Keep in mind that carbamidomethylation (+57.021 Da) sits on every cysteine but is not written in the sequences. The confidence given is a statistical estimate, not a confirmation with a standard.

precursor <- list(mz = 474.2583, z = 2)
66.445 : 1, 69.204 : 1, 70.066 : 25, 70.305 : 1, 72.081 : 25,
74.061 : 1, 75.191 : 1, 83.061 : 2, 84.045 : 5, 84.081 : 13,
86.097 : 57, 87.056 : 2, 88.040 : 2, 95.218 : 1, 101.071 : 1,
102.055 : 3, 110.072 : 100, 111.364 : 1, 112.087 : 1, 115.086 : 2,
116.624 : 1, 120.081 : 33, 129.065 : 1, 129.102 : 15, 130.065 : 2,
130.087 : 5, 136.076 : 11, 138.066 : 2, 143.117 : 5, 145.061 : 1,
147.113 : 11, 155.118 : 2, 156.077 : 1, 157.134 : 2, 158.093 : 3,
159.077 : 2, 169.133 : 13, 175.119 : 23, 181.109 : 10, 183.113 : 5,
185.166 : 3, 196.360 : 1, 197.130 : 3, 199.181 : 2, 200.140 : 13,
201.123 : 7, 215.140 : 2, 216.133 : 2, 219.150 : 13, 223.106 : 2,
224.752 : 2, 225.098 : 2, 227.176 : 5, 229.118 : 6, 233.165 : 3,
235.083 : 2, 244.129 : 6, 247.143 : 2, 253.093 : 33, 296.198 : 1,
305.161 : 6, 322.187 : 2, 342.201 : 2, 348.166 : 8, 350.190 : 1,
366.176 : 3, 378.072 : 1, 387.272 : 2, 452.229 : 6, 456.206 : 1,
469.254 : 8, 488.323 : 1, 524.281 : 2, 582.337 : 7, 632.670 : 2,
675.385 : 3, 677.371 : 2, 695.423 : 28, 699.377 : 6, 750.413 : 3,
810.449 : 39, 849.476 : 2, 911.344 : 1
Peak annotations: 175.119: y1 | 322.187: y2 | 469.254: y3 | 582.337: y4 | 695.423: y5 | 810.449: y6 | 253.093: b2 | 366.176: b3 | 158.093: y1-NH3 | 305.161: y2-NH3 | 452.229: y3-NH3 | 235.083: b2-H2O | 348.166: b3-H2O | 225.098: a2 | 199.181: internal-LI-CO | 201.123: internal-DL-CO | 227.176: internal-LI | 229.118: internal-DL | 342.201: internal-DLI | 86.097: imm(L/I) | 88.040: imm(D) | 110.072: imm(H) | 112.087: imm(R-NH3) | 120.081: imm(F)
Suggested sequence: HDLIFFR [99%]
Monoisotopic mass: 946.5025 Da
Error: -0.5 ppm
Intensity explained: 60%
Observed mass: 946.502 Da
Order not shown by the fragments: none

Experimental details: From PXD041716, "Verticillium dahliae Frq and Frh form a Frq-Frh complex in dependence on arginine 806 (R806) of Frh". The specimen is from Verticillium dahliae JR2. Sample conditions: strain: JR2; material: mycelium; medium: simulated xylem medium; time: 2 days; extract: GFP pull-down eluate. Proteins were subjected to digestion with trypsin. Instrument = Q Exactive HF. Fragment m/z values are singly charged equivalents where a charge could be assigned, and as recorded otherwise.